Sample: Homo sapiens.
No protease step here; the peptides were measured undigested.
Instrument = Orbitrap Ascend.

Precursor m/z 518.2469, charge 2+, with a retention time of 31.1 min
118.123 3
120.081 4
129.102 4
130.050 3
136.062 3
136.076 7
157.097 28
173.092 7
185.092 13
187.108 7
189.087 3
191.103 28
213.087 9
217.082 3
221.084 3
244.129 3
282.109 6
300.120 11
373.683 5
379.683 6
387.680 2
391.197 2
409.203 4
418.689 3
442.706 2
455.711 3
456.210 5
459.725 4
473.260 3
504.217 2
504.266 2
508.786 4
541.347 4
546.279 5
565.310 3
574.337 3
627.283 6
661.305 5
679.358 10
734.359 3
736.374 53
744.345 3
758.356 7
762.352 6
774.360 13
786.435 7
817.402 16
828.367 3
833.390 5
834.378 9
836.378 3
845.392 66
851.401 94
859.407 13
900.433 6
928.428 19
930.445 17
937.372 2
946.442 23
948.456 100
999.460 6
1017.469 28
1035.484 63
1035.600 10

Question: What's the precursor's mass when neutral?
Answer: Multiplying (m/z − 1.00728) by 2 gives a neutral mass of 1034.479 Da.

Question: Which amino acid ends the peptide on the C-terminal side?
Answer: Alanine [A].

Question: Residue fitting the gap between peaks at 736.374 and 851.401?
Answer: The match is aspartate (D): gap 115.027, residue mass 115.027.

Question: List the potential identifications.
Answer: {"SPDGNRFATA": "firm, 99%"}

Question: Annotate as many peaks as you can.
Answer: {"immonium F": 120.081, "a2": 157.097, "y2-H2O": 173.092, "b2": 185.092, "y2": 191.103, "int. PD": 213.087, "y3-H2O": 244.129, "b3-H2O": 282.109, "b3": 300.120, "b7 2+": 387.680, "y4-H2O": 391.197, "y5": 565.310, "b6": 627.283, "y6": 679.358, "y7": 736.374, "b7": 774.360, "a8": 817.402, "b8-NH3": 828.367, "y8-H2O": 833.390, "y8-NH3": 834.378, "b8": 845.392, "y8": 851.401, "b9-H2O": 928.428, "y9-H2O": 930.445, "b9": 946.442, "y9": 948.456, "parent": 1035.484}

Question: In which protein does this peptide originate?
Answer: WD repeat-containing protein 1 (WDR1, O75083), residues 198 to 207.

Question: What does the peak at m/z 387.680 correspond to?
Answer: The peak at m/z 387.680 comes from b7 2+, that is, the first 7 residues (SPDGNRF), charge 2+.

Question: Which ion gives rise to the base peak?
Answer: The ion at m/z 948.456 is y9, corresponding to the last 9 residues (PDGNRFATA), charge 1+.

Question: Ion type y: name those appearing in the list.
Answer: y2, y5, y6, y7, y8 and y9.